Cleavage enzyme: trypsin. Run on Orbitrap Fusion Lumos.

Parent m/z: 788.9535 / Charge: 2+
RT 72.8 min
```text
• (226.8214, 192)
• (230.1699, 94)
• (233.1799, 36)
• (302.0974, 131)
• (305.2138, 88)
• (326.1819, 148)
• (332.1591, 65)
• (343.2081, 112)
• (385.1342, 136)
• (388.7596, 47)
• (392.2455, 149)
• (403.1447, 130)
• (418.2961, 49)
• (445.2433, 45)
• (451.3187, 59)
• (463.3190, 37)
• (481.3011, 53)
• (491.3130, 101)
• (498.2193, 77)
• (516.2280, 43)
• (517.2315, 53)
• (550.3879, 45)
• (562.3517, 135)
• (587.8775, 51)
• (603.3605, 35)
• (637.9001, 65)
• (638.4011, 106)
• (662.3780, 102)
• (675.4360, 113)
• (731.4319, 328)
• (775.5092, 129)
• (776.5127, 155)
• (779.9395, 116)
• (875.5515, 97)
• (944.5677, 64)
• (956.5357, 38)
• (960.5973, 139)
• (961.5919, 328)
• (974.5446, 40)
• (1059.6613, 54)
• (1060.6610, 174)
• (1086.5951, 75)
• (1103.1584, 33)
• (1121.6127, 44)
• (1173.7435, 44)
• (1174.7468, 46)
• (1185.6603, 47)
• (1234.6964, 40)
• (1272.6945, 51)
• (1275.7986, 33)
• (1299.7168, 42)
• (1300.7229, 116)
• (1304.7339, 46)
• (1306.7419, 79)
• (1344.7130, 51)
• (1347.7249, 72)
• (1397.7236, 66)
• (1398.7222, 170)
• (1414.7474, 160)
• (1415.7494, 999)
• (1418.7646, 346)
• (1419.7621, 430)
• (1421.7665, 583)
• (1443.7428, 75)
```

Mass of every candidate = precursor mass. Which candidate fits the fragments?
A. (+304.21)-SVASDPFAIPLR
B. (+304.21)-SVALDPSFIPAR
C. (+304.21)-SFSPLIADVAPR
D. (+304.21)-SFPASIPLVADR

B: (+304.21)-SVALDPSFIPAR.

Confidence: 0.99
Ion assignments: 392.2455 -> b1, 326.1819 -> y3-NH3, 562.3517 -> b3, 675.4360 -> b4, 343.2081 -> y3, 491.3130 -> b2, 305.2138 -> tag ion, 1086.5951 -> y10, 1185.6603 -> y11, 1121.6127 -> b8, 974.5446 -> b7, 1234.6964 -> b9, 956.5357 -> b7-H2O, 463.3190 -> a2, 603.3605 -> y5